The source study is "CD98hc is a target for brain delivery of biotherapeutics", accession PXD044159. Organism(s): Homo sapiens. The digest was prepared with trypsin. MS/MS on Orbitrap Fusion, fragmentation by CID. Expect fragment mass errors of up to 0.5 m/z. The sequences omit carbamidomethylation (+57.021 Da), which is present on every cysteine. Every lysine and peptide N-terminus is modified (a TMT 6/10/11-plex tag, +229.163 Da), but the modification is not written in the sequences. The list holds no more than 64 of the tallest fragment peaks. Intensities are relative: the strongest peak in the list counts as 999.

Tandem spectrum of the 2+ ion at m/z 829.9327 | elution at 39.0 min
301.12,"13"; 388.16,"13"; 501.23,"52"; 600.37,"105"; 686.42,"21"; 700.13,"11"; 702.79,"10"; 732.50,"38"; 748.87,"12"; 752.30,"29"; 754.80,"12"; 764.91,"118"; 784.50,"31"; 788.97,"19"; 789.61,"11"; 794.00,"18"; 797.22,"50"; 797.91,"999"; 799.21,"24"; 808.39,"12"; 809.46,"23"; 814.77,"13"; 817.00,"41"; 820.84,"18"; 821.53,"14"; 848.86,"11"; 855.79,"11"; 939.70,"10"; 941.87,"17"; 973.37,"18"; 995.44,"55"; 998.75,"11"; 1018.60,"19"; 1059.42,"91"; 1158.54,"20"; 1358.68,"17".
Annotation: 686.42 y5; 1059.42 y8 +PM(ox)E; 501.23 b3 +ASL; 600.37 b4 +V; 797.22 y6-H2O
Best match: ASLVPM(ox)EHCITR
Conf.: 90%
Modifications: oxidation on M6
Precursor error: +1.5 ppm
Explained intensity: 16%
Order not shown by the fragments: A1-L3, P5-E7, H8-R12